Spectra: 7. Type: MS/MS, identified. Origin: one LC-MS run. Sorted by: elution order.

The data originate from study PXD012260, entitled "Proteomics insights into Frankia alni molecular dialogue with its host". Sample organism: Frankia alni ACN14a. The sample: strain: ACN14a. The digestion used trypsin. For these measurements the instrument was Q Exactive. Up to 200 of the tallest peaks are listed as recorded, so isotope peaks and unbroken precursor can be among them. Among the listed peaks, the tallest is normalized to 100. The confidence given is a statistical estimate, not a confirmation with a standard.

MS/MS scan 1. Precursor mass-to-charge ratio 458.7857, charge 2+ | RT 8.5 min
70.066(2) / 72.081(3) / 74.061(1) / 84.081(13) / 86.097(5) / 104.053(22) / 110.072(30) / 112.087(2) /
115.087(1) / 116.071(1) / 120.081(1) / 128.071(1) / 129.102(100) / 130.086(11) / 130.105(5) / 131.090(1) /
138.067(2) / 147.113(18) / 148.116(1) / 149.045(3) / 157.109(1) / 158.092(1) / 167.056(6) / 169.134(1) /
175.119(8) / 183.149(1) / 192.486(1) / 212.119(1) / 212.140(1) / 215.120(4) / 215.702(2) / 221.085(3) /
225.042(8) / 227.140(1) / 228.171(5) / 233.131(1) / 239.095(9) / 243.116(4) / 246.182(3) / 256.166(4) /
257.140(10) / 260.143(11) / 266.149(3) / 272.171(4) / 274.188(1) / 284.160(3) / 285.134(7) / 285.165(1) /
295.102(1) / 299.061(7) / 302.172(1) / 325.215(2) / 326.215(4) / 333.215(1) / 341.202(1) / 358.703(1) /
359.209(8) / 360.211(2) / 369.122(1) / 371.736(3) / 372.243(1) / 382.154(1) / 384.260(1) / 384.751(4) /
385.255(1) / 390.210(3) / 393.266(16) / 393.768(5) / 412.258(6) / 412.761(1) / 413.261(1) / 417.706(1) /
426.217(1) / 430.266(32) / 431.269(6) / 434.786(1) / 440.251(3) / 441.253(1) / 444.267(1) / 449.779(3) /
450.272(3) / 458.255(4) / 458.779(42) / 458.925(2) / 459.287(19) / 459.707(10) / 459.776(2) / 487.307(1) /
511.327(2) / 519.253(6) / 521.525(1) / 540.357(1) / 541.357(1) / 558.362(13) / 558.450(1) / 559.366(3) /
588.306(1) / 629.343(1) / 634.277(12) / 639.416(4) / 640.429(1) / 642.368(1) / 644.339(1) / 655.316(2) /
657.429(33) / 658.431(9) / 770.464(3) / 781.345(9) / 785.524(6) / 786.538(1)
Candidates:
1) MKVKPSVK: 99%
Modifications: none | Calculated monoisotopic mass: 915.5576 Da | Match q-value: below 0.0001 | Protein's organism: Frankia alni | Measured neutral mass: 915.557 Da
Peak identities: y1-H2O+ 129.102, y6+ 657.429, y4+ 430.266, imm M 104.053, y1+ 147.113, y7++ 393.266, y5+ 558.362, imm K-NH3 84.081, y1-NH3+ 130.086, b2+ 260.143, y6+ isotope 658.431, b3+ 359.209, y4+ isotope 431.269, y4-H2O+ 412.258, y7+ 785.524, y1-H2O+ isotope 130.105, y2-H2O+ 228.171, y7++ isotope 393.768, y7-NH3++ 384.751, y6-H2O+ 639.416, b2-NH3+ 243.116, internal-PSV 284.160, y2+ 246.182, y5+ isotope 559.366, imm V 72.081, b7+ 770.464, precursor-H2O++ 449.779, precursor-NH3++ 450.272, internal-PSV-H2O 266.149, imm P 70.066, b3+ isotope 360.211, y3+ 333.215, y5-H2O+ 540.357, y4-H2O+ isotope 413.261, y7-NH3++ isotope 385.255, b4+ 487.307, y1+ isotope 148.116, y7-H2O++ 384.260, b3-H2O+ 341.202, y1-NH3+ isotope 131.090, internal-PSV isotope 285.165
Likely co-fragmented peptide: HFDEASGR (2+, m/z 459.71): y1+ 175.119, b2+ 285.134, y4+ 390.210, y5+ 519.253, y6+ 634.277, y7+ 781.345

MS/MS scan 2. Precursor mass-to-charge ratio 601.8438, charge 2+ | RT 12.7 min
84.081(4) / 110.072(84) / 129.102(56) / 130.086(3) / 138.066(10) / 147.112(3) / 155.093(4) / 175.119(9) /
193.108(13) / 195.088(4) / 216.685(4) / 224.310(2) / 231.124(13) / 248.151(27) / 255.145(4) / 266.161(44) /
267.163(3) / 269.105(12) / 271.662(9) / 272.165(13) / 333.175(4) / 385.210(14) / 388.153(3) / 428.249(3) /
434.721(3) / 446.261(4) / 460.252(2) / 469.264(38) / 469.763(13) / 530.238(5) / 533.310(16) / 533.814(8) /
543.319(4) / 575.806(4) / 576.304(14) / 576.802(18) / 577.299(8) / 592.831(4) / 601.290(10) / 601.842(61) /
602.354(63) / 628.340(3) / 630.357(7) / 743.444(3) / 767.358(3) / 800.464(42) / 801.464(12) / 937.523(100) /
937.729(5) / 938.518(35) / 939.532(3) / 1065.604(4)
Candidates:
1) HKHGLSLASPR: 99%
Modifications: none | Calculated monoisotopic mass: 1201.6680 Da | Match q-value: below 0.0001 | Protein's organism: Frankia alni | Measured neutral mass: 1201.673 Da
Peak identities: y9+ 937.523, imm H 110.072, precursor++ 601.842, b2+ 266.161, y8+ 800.464, y9++ 469.264, y9+ isotope 938.518, b2-H2O+ 248.151, y10++ 533.310, b3-H2O+ 385.210, y5++ 272.165, y9++ isotope 469.763, y8+ isotope 801.464, y1+ 175.119, y10++ isotope 533.814, y6+ 630.357, internal-HG 195.088, precursor-H2O++ 592.831, y5+ 543.319, y10+ 1065.604, imm K-NH3 84.081, y2-NH3+ 255.145, b2+ isotope 267.163, y7+ 743.444

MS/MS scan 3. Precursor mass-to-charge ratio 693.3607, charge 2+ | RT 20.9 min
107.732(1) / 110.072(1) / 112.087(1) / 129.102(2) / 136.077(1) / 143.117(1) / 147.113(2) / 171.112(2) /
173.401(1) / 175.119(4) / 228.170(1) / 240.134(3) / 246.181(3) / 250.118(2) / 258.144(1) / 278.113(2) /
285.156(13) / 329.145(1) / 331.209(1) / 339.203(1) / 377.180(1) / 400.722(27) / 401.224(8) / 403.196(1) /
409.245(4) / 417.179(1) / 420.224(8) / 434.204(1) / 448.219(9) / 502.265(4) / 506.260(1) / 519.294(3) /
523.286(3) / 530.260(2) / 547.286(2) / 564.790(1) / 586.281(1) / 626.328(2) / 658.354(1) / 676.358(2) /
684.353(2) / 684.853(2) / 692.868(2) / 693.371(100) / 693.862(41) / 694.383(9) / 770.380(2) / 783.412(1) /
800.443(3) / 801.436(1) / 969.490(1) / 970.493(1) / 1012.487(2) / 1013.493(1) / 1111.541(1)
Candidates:
1) ASVVGGDPSREVGR: 90%
Modifications: none | Calculated monoisotopic mass: 1384.7059 Da | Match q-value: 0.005 | Protein's organism: Frankia alni | Measured neutral mass: 1384.707 Da
Peak identities: y7++ 400.722, y7++ isotope 401.224, y1+ 175.119, b3-H2O+ 240.134, y7+ 800.443, precursor-H2O++ 684.353, precursor-H2O++ isotope 684.853, y10-NH3+ 1012.487, internal-PSREVG 626.328, b3+ 258.144, y3+ 331.209, y7-NH3+ 783.412, b4-H2O+ 339.203, b7+ 586.281, imm R-NH3 112.087, internal-VGGD 329.145, y10-NH3+ isotope 1013.493, y11++ 564.790, y11-NH3+ 1111.541

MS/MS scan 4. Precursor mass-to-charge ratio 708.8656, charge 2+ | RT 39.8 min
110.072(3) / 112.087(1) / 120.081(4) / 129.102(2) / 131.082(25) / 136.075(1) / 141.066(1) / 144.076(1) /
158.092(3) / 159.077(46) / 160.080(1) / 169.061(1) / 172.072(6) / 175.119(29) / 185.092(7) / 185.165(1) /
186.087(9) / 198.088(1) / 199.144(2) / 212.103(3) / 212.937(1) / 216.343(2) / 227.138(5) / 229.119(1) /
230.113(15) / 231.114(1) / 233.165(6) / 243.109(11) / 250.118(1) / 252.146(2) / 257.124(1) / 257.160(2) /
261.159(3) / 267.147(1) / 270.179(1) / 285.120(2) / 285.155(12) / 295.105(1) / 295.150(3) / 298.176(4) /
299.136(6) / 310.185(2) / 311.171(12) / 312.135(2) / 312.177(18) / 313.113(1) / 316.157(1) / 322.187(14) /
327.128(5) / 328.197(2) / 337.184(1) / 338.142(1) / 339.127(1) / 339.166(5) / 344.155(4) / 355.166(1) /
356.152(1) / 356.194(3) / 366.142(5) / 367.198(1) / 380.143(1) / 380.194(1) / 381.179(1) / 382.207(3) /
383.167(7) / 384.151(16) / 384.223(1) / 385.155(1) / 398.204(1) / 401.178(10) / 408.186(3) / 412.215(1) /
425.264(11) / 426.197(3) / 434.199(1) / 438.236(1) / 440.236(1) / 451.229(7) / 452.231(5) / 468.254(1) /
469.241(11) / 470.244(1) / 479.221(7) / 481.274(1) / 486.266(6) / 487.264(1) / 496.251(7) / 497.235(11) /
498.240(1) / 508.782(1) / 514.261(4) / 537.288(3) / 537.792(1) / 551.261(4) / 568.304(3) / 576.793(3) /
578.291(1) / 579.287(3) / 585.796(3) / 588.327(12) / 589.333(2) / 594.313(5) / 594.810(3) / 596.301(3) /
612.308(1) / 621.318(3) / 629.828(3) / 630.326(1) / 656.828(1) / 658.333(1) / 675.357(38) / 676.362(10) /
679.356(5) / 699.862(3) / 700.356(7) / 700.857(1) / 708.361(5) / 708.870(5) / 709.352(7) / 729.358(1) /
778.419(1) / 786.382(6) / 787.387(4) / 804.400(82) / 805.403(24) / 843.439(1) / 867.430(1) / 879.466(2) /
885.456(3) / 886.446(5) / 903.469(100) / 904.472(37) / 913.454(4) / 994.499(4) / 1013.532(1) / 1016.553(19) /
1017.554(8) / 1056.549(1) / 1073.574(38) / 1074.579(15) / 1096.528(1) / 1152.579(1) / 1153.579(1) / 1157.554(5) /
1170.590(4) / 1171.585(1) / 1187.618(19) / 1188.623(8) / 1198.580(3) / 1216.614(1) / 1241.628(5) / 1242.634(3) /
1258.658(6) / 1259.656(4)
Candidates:
1) SAANGLVESYLHR: 99%
Modifications: none | Calculated monoisotopic mass: 1415.7157 Da | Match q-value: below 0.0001 | Protein's organism: Frankia alni | Measured neutral mass: 1415.717 Da
Peak identities: y7+ 903.469, y6+ 804.400, b2+ 159.077, y5+ 675.357, y9+ 1073.574, y7+ isotope 904.472, y1+ 175.119, a2+ 131.082, y6+ isotope 805.403, y8+ 1016.553, y10+ 1187.618, y2+ 312.177, b5-NH3+ 384.151, y9+ isotope 1074.579, b3+ 230.113, internal-NGL 285.155, y4+ 588.327, internal-ANG 243.109, b6-NH3+ 497.235, y3+ 425.264, y5+ isotope 676.362, b5+ 401.178, internal-AN 186.087, y10+ isotope 1188.623, y8+ isotope 1017.554, precursor-NH3++ 700.356, b6-H2O+ 496.251, b5-H2O+ 383.167, internal-NG 172.072, y6-H2O+ 786.382, y11+ 1258.658, a6+ 486.266, y10++ 594.313, y7-NH3+ 886.446, b4-NH3+ 327.128, y11-NH3+ 1241.628, precursor++ 708.870, y6-H2O+ isotope 787.387, b6+ 514.261, y10-NH3+ 1170.590, y11+ isotope 1259.656, b4+ 344.155, y9++ 537.288, y11-NH3++ 621.318, y1-NH3+ 158.092, y7-H2O+ 885.456, internal-ANGL 356.194, y2-NH3+ 295.150, y11++ 629.828, b7-NH3+ 596.301, y10++ isotope 594.810, y10-NH3++ 585.796, y11-NH3+ isotope 1242.634, imm H 110.072, b3-H2O+ 212.103, precursor-H2O++ 699.862, y4+ isotope 589.333, y9++ isotope 537.792, y5-NH3+ 658.333, b2-H2O+ 141.066, imm Y 136.075, internal-NGLV 384.223, b6-NH3+ isotope 498.240, y10-NH3+ isotope 1171.585, y8++ 508.782, y11++ isotope 630.326, b5-NH3+ isotope 385.155, b2+ isotope 160.080, precursor-NH3++ isotope 700.857, y9-NH3+ 1056.549, internal-AAN 257.124, b3+ isotope 231.114, internal-ESY 380.143, internal-VE 229.119, internal-NG-CO 144.076, imm R-NH3 112.087

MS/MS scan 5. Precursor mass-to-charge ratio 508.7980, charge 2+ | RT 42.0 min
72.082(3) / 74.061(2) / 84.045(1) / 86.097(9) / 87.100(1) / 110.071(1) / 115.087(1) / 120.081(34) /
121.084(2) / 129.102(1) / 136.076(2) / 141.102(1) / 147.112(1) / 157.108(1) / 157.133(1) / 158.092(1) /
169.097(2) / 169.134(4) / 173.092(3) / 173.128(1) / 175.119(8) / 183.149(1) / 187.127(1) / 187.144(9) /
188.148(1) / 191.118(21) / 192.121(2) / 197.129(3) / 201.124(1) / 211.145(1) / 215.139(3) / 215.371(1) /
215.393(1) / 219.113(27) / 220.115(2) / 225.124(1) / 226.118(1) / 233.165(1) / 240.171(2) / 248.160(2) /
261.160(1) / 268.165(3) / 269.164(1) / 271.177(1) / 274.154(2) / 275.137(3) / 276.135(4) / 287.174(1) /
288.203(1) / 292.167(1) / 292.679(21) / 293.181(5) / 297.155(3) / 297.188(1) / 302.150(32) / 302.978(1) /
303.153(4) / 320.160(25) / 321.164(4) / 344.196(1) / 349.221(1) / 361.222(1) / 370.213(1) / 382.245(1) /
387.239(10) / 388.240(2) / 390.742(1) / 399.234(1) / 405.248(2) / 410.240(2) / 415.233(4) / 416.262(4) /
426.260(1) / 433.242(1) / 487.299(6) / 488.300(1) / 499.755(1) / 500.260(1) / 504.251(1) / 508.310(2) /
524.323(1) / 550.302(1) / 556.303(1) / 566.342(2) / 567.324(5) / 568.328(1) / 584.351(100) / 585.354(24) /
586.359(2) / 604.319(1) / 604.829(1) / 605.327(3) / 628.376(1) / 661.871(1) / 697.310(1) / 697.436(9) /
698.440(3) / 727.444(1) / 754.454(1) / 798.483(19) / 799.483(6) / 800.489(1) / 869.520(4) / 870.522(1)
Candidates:
1) FATLPAGALR: 99%
Modifications: none | Calculated monoisotopic mass: 1015.5815 Da | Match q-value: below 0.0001 | Protein's organism: Frankia alni | Measured neutral mass: 1015.581 Da
Peak identities: y6+ 584.351, imm F 120.081, b3-H2O+ 302.150, b2+ 219.113, b3+ 320.160, y6+ isotope 585.354, y6++ 292.679, a2+ 191.118, y8+ 798.483, internal-TL-CO 187.144, imm L/I 86.097, y7+ 697.436, y1+ 175.119, y8+ isotope 799.483, y5+ 487.299, y6-NH3+ 567.324, y6++ isotope 293.181, y4+ 416.262, b3-H2O+ isotope 303.153, y9+ 869.520, b3+ isotope 321.164, b4-H2O+ 415.233, internal-TL 215.139, internal-TL-H2O 197.129, internal-PAGA 297.155, y7+ isotope 698.440, internal-AT 173.092, b2+ isotope 220.115, y6+ 2nd isotope 586.359, internal-PA 169.097, a4+ 405.248, imm T 74.061, imm F isotope 121.084, a2+ isotope 192.121, internal-PAGAL 410.240, y2+ 288.203, internal-PA-CO 141.102, internal-PAG 226.118, y9+ isotope 870.522, y7++ 349.221, y8-H2O++ 390.742, y8+ 2nd isotope 800.489, internal-LP-CO 183.149, y1-NH3+ 158.092, y9-H2O++ 426.260, y2-NH3+ 271.177, y6-NH3+ isotope 568.328, y5+ isotope 488.300, internal-TL-CO isotope 188.148, y1-H2O+ 157.108, a3+ 292.167, imm L/I isotope 87.100, internal-LP 211.145, y4-NH3+ 399.234, b4+ 433.242

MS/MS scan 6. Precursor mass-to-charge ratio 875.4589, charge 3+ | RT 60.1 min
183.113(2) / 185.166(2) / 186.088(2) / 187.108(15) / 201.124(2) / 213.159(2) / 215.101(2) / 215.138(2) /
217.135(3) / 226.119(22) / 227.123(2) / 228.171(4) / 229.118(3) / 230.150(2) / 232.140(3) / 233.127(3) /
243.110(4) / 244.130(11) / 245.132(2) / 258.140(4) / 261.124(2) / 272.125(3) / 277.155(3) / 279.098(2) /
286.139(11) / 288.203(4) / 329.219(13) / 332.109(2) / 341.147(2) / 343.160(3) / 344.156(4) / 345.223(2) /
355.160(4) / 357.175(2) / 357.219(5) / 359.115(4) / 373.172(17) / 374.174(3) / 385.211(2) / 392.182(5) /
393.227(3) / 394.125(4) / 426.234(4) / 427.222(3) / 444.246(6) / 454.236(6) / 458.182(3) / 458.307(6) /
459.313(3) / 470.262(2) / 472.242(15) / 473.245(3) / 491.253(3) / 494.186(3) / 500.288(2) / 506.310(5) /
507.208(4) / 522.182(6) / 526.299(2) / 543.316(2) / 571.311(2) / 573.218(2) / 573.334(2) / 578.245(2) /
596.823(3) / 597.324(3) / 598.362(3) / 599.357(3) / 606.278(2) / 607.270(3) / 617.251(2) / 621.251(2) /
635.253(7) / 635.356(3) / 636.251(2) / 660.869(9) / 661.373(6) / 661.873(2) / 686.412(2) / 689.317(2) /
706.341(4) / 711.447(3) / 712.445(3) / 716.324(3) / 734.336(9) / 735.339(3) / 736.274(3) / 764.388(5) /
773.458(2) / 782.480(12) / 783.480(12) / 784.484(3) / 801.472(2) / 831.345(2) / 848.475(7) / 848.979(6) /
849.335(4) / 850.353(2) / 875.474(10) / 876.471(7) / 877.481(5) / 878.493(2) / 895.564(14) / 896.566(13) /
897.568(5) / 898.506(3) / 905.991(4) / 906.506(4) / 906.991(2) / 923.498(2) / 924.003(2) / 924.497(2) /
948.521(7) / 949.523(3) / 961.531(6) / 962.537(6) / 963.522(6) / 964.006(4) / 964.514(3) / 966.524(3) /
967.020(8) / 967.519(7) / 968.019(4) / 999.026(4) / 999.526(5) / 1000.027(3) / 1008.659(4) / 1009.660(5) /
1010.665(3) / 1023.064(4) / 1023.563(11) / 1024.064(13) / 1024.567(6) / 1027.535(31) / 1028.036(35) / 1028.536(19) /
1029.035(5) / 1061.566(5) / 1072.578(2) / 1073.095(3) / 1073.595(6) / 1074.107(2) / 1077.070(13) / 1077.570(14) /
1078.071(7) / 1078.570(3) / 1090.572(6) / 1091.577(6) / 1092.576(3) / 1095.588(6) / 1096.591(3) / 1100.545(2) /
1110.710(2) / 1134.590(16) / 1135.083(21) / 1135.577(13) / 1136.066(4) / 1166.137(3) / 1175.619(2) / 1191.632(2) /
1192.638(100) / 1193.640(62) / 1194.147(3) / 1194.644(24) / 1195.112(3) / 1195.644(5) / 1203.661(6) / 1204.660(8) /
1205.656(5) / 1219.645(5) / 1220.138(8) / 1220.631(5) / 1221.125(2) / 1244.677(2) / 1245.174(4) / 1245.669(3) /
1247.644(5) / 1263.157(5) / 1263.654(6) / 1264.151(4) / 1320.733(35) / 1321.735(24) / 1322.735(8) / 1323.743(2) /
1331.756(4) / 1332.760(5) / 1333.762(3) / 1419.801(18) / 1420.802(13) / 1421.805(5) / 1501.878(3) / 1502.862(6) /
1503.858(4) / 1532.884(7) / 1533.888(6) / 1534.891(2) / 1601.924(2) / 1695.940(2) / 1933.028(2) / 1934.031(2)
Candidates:
1) VSGLDVGADDYLVKPFALEELFAR: 99%
Modifications: none | Calculated monoisotopic mass: 2623.3534 Da | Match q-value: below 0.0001 | Protein's organism: Frankia alni | Measured neutral mass: 2623.355 Da
Peak identities: y10+ 1192.638, y10+ isotope 1193.640, y18++ isotope 1028.036, y11+ 1320.733, y18++ 1027.535, y11+ isotope 1321.735, y10+ 2nd isotope 1194.644, b3-H2O+ 226.119, y20++ isotope 1135.083, y18++ 2nd isotope 1028.536, y12+ 1419.801, internal-SGLD 373.172, y20++ 1134.590, b5+ 472.242, b2+ 187.108, y19++ isotope 1077.570, y12+ isotope 1420.802, y19++ 1077.070, a4+ 329.219, y20++ 2nd isotope 1135.577, internal-GLD 286.139, b3+ 244.130, y11++ 660.869, y22++ isotope 1220.138, y11+ 2nd isotope 1322.735, y8+ 948.521, y19++ 2nd isotope 1078.071, y14++ 848.475, y13+ 1532.884, a5+ 444.246, y13+ isotope 1533.888, y9+ 1095.588, y14++ isotope 848.979, y11++ isotope 661.373, b5-H2O+ 454.236, y23++ isotope 1263.654, y22++ 1219.645, y18++ 3rd isotope 1029.035, y22++ 2nd isotope 1220.631, y12+ 2nd isotope 1421.805, y4+ 506.310, y23++ 1263.157, internal-DYL 392.182, y6+ 764.388, y10+ 3rd isotope 1195.644, b4+ 357.219, y17++ isotope 999.526, y15++ 905.991, y23++ 2nd isotope 1264.151, y17++ 999.026, internal-DDY 394.125, internal-DDYL 507.208, internal-VK 228.171, y5+ 635.356, internal-LD 229.118, y17++ 2nd isotope 1000.027, y8+ isotope 949.523, y10++ 596.823, b5+ isotope 473.245, internal-YL 277.155, y9+ isotope 1096.591, y19++ 3rd isotope 1078.570, internal-SGLD isotope 374.174, internal-DVGA 343.160, y3+ 393.227, internal-DYLV 491.253, internal-DVG 272.125, y10++ isotope 597.324, a6+ 543.316, internal-DV 215.101, internal-LD-CO 201.124, y13+ 2nd isotope 1534.891, internal-DY 279.098, internal-GLDV 385.211, b6+ 571.311, internal-LV-CO 185.166, y22++ 3rd isotope 1221.125, y11++ 2nd isotope 661.873, y11+ 3rd isotope 1323.743, y10-NH3+ 1175.619, y14+ 1695.940, b3-H2O+ isotope 227.123, internal-LV 213.159
Likely co-fragmented peptide: MLPYWYDAIVPDLR (2+, m/z 876.45): b2+ 245.132, y2+ 288.203, y4+ 500.288, y5+ 599.357, y8+ 898.506, y9+ 1061.566, y10+ 1247.644

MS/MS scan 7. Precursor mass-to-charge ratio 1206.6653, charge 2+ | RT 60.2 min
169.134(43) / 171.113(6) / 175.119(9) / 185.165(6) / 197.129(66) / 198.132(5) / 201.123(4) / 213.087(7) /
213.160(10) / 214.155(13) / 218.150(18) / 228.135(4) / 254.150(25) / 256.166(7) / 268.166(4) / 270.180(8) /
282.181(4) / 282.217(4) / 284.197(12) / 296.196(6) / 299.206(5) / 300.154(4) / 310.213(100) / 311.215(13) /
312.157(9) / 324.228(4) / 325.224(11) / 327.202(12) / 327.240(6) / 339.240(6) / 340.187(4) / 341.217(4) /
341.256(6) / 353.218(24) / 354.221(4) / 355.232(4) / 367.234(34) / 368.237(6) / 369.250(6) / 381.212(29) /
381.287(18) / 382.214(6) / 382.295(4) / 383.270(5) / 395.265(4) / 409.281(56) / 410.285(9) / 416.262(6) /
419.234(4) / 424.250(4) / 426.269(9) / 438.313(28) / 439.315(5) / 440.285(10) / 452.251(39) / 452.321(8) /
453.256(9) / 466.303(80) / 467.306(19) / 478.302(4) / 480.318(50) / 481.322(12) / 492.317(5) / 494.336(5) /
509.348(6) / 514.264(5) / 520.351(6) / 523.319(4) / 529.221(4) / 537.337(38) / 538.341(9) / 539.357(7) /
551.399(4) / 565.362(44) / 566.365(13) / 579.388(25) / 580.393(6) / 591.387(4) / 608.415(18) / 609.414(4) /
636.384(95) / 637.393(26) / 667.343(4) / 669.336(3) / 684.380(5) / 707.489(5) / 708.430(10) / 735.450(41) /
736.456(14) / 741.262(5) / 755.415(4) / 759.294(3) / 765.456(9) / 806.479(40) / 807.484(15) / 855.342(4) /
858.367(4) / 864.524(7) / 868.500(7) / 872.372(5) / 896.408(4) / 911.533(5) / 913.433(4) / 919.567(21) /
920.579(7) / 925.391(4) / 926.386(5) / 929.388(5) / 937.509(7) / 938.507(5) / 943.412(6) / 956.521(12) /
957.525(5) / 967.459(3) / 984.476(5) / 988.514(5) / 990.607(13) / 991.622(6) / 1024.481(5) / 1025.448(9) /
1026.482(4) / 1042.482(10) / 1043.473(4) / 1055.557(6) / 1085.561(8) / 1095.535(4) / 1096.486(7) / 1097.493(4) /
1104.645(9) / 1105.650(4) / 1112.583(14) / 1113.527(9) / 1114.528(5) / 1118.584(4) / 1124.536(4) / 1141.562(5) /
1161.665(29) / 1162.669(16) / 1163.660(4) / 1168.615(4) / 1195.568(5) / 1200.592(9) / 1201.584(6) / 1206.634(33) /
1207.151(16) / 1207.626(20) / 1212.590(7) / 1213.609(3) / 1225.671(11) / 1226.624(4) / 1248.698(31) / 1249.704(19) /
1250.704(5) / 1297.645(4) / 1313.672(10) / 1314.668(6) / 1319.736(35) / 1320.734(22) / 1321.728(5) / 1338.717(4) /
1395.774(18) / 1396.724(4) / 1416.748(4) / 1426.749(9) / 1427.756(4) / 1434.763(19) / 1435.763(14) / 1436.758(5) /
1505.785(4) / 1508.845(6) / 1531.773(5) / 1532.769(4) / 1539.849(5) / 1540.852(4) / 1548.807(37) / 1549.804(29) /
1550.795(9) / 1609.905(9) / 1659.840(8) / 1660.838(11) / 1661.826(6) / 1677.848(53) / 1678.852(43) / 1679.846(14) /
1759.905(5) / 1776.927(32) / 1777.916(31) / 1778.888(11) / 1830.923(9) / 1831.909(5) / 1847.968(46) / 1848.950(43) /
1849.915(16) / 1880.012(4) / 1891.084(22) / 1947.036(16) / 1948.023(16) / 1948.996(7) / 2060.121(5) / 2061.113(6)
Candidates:
1) GVPVLVAVENDASGNALAVALAYAK: 99%
Modifications: none | Calculated monoisotopic mass: 2411.3060 Da | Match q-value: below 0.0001 | Protein's organism: Frankia alni | Measured neutral mass: 2411.316 Da
Peak identities: internal-PVL 310.213, y6+ 636.384, b5+ 466.303, internal-VP 197.129, internal-VPVL 409.281, b18+ 1677.848, internal-PVLVA 480.318, b20+ 1847.968, b6+ 565.362, b18+ isotope 1678.852, internal-VP-CO 169.134, y7+ 735.450, y8+ 806.479, y4+ 452.251, y16+ 1548.807, y14+ 1319.736, b19+ 1776.927, y13+ 1248.698, b19+ isotope 1777.916, y3+ 381.212, y16+ isotope 1549.804, y12+ 1161.665, y6+ isotope 637.393, b3+ 254.150, internal-PVLVAV 579.388, b4+ 353.218, y14+ isotope 1320.734, y9+ 919.567, y15+ 1434.763, y13+ isotope 1249.704, b5+ isotope 467.306, y2+ 218.150, y20+ 1947.036, y12+ isotope 1162.669, y20+ isotope 1948.023, y8+ isotope 807.484, y7+ isotope 736.456, y15+ isotope 1435.763, b18+ 2nd isotope 1679.846, y10+ 990.607, internal-PVL isotope 311.215, b6+ isotope 566.365, internal-PVLVA isotope 481.322, internal-LVA 284.197, b18-NH3+ 1660.838, a4+ 325.224, internal-VL 213.160, y11+ 1104.645, y4+ isotope 453.256, y16+ 2nd isotope 1550.795, internal-VPVL isotope 410.285, b20-NH3+ 1830.923, b18-H2O+ 1659.840, internal-VAV 270.180, internal-ALA 256.166, b9+ 864.524, internal-VL-CO 185.165, internal-PVLVAV isotope 580.393, internal-VA 171.113, y3+ isotope 382.214, y21+ isotope 2061.113, internal-VPV 296.196, internal-VP isotope 198.132, y14+ 2nd isotope 1321.728, y16-NH3+ 1531.773, y21+ 2060.121, y13+ 2nd isotope 1250.704, b19-NH3+ 1759.905, y15+ 2nd isotope 1436.758, y11+ isotope 1105.650, y15-H2O+ 1416.748, y2-NH3+ 201.123, internal-AVE 300.154, internal-ALAV 355.232, y16-NH3+ isotope 1532.769, b4+ isotope 354.221